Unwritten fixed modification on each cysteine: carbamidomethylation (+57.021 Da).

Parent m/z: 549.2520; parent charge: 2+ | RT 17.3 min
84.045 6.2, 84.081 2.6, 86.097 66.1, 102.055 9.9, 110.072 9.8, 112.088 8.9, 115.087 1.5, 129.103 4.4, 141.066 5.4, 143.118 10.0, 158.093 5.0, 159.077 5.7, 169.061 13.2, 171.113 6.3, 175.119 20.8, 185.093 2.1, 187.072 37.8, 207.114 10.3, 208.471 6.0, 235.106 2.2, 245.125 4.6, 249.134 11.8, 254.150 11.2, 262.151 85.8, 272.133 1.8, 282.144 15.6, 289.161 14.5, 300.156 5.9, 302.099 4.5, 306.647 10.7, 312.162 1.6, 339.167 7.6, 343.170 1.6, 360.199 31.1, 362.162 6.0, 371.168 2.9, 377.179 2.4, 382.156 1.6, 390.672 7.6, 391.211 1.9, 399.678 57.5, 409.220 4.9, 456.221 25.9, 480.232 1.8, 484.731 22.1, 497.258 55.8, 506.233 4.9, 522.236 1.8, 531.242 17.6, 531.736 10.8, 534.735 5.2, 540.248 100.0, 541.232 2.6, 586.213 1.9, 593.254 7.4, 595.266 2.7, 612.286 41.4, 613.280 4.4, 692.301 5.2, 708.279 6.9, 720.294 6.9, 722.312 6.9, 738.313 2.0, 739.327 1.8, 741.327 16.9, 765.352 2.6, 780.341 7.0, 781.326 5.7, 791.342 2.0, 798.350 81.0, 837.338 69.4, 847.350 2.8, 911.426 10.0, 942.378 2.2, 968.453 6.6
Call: EGLGEDHANR (possible, 50%); else EGIGEDHANR (possible, 50%)
Leucine and isoleucine cannot be told apart here.
Annotation, taking the likeliest candidate: imm. E-H2O (84.05) | imm. L/I (86.10) | a(1) (102.06) | imm. H (110.07) | imm. R-NH3 (112.09) | GL-CO internal (143.12) | y(1)-NH3 (158.09) | a(2) (159.08) | b(2)-H2O (169.06) | GL internal (171.11) | y(1) (175.12) | b(2) (187.07) | y(2)-NH3 (272.13) | b(3)-H2O (282.14) | y(2) (289.16) | b(3) (300.16) | GED internal (302.10) | y(5)²⁺ (306.65) | b(4)-H2O (339.17) | y(3)-NH3 (343.17) | y(3) (360.20) | y(6)-H2O²⁺ (362.16) | y(6)²⁺ (371.17) | y(7)-H2O²⁺ (390.67) | y(7)²⁺ (399.68) | y(8)²⁺ (456.22) | y(4)-NH3 (480.23) | y(9)²⁺ (484.73) | y(4) (497.26) | prec-H2O²⁺ (540.25) | y(5) (612.29) | b(7)-H2O (720.29) | b(7) (738.31) | y(6) (741.33) | y(7)-H2O (780.34) | y(7)-NH3 (781.33) | y(7) (798.35) | y(8) (911.43) | y(9) (968.45)

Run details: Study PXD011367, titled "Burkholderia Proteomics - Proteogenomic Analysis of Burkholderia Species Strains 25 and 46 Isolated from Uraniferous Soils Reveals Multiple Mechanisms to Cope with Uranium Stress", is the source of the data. Source species: Burkholderia sp. H5.7(2011). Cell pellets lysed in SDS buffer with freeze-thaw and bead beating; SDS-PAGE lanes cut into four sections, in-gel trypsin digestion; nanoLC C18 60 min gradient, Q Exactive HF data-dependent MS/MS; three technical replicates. Digestion of the proteins employed trypsin.